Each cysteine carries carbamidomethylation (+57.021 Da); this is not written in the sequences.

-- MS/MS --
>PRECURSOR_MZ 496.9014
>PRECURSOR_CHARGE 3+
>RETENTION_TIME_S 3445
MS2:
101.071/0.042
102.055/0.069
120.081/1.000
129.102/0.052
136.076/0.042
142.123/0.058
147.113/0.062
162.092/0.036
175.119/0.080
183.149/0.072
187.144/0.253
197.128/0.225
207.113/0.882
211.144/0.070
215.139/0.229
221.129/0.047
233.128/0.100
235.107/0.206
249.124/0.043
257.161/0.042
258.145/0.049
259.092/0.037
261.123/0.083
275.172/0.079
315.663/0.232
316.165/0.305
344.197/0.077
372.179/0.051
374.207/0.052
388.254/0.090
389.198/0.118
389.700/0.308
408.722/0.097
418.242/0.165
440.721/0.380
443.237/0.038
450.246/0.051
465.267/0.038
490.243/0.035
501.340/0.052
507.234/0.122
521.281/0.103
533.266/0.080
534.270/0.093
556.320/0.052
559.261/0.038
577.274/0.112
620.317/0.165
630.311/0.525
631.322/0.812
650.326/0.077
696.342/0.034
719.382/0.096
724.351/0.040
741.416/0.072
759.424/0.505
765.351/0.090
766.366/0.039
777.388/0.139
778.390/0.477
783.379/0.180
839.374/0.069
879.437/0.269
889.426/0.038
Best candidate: RFGESFDEAQFR - 99%
PTMs: none
Elemental formula: C66H93N19O21
Monoisotopic mass: 1487.6793 Da
Error: +2.0 ppm
Share of listed intensity explained: 18%
Cleavages seen: 7 of 11
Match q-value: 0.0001
Precursor neutral mass: 1487.682 Da
Stretches of unproven order: R1-E4, Q10-F11
Peak annotations:
- 175.119: y1 +R
- 450.246: y3 +QF
- 521.281: y4 +A
- 650.326: y5 +E
- 765.351: y6 +D
- 490.243: b4
- 577.274: b5 +S
- 724.351: b6 +F
- 839.374: b7 +D
- 559.261: b5-18
- 696.342: a6
- 101.071: imm(Q)
- 102.055: imm(E)
- 120.081: imm(F)
Likely interfering peptide: LPYLANM[Oxidation]R (2+), giving b2 211.144, b3 374.207, y4 507.234, y5 620.317, y6 783.379

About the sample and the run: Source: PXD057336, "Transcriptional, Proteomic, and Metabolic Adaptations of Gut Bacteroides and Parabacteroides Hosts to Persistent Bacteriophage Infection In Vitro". The peptides result from digestion with trypsin. Mass spectrometer: Orbitrap Exploris 480. Fragmentation method: HCD.